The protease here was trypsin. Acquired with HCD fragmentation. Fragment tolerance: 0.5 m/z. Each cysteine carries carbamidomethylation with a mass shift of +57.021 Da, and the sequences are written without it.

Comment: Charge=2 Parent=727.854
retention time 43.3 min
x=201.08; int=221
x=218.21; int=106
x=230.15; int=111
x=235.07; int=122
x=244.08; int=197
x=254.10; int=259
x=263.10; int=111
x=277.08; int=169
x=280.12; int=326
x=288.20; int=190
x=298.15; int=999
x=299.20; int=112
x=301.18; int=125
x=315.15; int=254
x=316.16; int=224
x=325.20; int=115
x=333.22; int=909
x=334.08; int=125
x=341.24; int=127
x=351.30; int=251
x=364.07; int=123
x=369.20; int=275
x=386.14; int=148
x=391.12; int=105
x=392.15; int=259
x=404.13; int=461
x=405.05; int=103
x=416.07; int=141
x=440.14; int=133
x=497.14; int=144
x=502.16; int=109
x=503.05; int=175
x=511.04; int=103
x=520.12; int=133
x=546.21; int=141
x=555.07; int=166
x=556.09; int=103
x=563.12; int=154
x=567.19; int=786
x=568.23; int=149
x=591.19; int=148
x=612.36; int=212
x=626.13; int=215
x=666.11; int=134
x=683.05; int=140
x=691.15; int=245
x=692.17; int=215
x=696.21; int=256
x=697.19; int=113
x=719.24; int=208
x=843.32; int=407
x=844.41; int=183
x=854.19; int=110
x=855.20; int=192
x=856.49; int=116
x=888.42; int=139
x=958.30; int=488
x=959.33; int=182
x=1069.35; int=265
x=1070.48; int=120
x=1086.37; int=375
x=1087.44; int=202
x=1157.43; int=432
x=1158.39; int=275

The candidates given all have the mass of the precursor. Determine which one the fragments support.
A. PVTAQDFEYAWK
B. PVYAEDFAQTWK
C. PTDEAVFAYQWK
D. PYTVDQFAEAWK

Answer: A, PVTAQDFEYAWK.

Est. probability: 0.99
Identified fragments: 280.12 (b3-H2O), 298.15 (b3), 315.15 (y2-H2O), 333.22 (y2), 369.20 (b4), 386.14 (y3-H2O), 404.13 (y3), 405.05 (y3 M+1), 497.14 (b5), 567.19 (y4), 568.23 (y4 M+1), 612.36 (b6), 696.21 (y5), 697.19 (y5 M+1), 843.32 (y6), 844.41 (y6 M+1), 888.42 (b8), 958.30 (y7), 959.33 (y7 M+1), 1069.35 (y8-NH3), 1070.48 (y8-NH3 M+1), 1086.37 (y8), 1087.44 (y8 M+1), 1157.43 (y9), 1158.39 (y9 M+1)